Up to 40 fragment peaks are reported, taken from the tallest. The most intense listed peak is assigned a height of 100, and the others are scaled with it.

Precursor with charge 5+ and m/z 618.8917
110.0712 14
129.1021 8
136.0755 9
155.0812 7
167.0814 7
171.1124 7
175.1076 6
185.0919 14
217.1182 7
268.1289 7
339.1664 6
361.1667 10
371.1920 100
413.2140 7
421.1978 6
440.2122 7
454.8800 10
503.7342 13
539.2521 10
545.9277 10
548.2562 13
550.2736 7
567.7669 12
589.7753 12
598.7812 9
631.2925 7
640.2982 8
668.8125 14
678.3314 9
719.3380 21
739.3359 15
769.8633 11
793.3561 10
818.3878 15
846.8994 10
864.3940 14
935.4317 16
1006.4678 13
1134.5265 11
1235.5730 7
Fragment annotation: 413.2140: y3 +HEK, 550.2736: y4 +H, 678.3314: y5 +Q, 793.3561: y6 +D, 864.3940: y7 +A, 935.4317: y8 +A, 1006.4678: y9 +A, 503.7342: y9++, 539.2521: y10++ +A, 1134.5265: y11 +G, 567.7669: y11++, 1235.5730: y12 +T, 668.8125: y13++ +T, 719.3380: y14++ +T, 769.8633: y15++ +T, 818.3878: y16++ +P, 545.9277: y16+++, 846.8994: y17++ +G, 739.3359: b6, 548.2562: b10++, 598.7812: b11++ +T, 129.1021: y1-H2O, 361.1667: b6-H2O++, 589.7753: b11-H2O++, 640.2982: b12-H2O++, 155.0812: internal GP, 167.0814: internal PS-H2O, 185.0919: internal PS, 110.0712: imm H
What it could be:
#1 HKDEQTPSTATTTGPTTTTGAAAADQHHEK 99%
Modified residues: none; Chemical formula: C126H200N40O51; Monoisotopic mass: 3089.4286 Da; Matched intensity: 66%; Bonds covered: 18 of 29; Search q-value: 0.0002; Protein match: BnaA09g43150D protein (BnaA09g43150D, Q6JV12); Organism: Brassica napus; Measured neutral mass: 3089.422 Da; Order not shown by the fragments: H1-T6, P7-A10, H28-K30

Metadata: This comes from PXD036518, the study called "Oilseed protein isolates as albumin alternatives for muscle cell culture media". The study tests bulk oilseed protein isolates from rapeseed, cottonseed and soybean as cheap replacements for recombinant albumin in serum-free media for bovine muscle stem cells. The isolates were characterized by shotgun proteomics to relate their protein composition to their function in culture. Recorded for this sample: organism: Brassica napus; material: rapeseed protein isolate; extract: alkaline extraction, acid precipitation, soluble at pH 7.2, ultrafiltration 3 kDa. enzyme=trypsin. Instrument: Orbitrap Exploris 480; fragmentation: HCD.